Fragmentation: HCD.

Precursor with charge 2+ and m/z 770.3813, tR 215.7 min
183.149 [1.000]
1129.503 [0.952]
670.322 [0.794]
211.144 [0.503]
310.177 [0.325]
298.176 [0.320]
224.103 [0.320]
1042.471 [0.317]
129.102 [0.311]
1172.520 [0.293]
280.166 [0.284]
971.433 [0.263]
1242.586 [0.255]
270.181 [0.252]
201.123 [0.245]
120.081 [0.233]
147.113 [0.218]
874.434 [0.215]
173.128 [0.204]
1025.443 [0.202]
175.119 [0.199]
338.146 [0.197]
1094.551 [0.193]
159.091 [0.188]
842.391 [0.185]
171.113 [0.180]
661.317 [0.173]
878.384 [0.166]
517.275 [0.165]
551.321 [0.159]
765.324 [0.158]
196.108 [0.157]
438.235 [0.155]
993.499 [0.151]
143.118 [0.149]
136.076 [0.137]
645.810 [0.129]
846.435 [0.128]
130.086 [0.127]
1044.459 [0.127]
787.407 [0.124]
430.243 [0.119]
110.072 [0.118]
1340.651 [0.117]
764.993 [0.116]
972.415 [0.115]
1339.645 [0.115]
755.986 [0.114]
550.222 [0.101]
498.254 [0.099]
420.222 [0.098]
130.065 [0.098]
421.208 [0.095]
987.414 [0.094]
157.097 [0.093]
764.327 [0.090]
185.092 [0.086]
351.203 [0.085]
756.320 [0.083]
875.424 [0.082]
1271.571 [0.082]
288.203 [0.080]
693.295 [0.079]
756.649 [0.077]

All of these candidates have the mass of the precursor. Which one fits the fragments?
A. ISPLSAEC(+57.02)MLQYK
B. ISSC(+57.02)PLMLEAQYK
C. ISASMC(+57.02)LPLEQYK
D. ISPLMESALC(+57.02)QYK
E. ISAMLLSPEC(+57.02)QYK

A, i.e. ISPLSAEC(+57.02)MLQYK. Compare the matched b and y ions: 13 for A, 6 for B, 6 for C, 9 for D and 6 for E.

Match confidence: high, 99%
Explained peaks:
m/z 183.149: int(PL-CO)
m/z 1129.503: y9+
m/z 670.322: y11++
m/z 211.144: int(PL)
m/z 310.177: y2+
m/z 298.176: b3+
m/z 1042.471: y8+
m/z 129.102: y1-H2O+
m/z 280.166: b3-H2O+
m/z 971.433: y7+
m/z 1242.586: y10+
m/z 270.181: a3+
m/z 201.123: b2+
m/z 147.113: y1+
m/z 173.128: a2+
m/z 1025.443: y8-NH3+
m/z 842.391: y6+
m/z 661.317: y11-H2O++
m/z 551.321: y4+
m/z 438.235: y3+
m/z 136.076: imm(Y)
m/z 130.086: y1-NH3+
m/z 1340.651: y11+ isotope
m/z 1339.645: y11+
m/z 498.254: int(PLSAE)
m/z 420.222: y3-H2O+
m/z 421.208: y3-NH3+
m/z 157.097: int(SP-CO)
m/z 185.092: int(SP)